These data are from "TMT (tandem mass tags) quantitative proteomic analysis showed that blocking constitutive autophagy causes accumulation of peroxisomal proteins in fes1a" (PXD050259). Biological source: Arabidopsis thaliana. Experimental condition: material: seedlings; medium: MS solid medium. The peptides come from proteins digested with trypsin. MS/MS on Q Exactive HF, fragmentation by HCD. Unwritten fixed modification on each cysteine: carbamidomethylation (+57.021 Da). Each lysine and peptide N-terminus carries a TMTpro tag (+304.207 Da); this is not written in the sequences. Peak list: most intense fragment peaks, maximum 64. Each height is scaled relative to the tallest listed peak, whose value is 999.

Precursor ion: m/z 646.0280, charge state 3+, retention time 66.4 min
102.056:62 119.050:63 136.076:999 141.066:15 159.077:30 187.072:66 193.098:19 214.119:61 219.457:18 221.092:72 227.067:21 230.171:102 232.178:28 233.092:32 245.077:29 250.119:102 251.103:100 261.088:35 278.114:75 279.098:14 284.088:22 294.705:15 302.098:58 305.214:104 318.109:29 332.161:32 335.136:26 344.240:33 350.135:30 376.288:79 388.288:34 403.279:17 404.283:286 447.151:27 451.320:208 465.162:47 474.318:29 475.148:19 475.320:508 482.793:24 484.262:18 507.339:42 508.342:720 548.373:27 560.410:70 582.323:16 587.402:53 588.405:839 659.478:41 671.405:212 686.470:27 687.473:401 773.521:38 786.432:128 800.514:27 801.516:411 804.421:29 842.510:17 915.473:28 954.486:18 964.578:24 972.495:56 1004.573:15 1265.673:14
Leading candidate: VALVNYGEDYGK
Confidence in the match: firm, 99%
PTMs: only the fixed ones
Molecular formula: C76[13C]14H140N16[15N]4O26
Calculated mass: 1935.0599 Da
Mass error: +1.2 ppm
Matched intensity: 88%
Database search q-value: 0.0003
Protein match: Large ribosomal subunit protein eL14z (RPL14A, Q9SIM4)
Location: 12-23
Order not fixed by the main ion series: none
Fragment matches: 451.320 is y_1 +K, 508.342 is y_2 +G, 671.405 is y_3 +Y, 786.432 is y_4 +D, 915.473 is y_5 +E, 972.495 is y_6 +G, 404.283 is b_1 +V, 475.320 is b_2 +A, 588.405 is b_3 +L, 687.473 is b_4 +V, 801.516 is b_5 +N, 964.578 is b_6 +Y, 1265.673 is b_9 +GED, 954.486 is y_6-H2O, 1004.573 is b_7-NH3, 376.288 is a_1, 560.410 is a_3, 659.478 is a_4, 773.521 is a_5, 159.077 is GE-CO internal, 187.072 is GE internal, 193.098 is YG-CO internal, 214.119 is VN internal, 221.092 is YG internal, 227.067 is ED-H2O internal, 245.077 is ED internal, 250.119 is NY-CO internal, 251.103 is DY-CO internal, 278.114 is NY internal, 279.098 is DY internal, 284.088 is GED-H2O internal, 302.098 is GED internal, 335.136 is NYG internal, 350.135 is YGE internal, 465.162 is YGED internal, 102.056 is imm E, 136.076 is imm Y, 305.214 is whole tag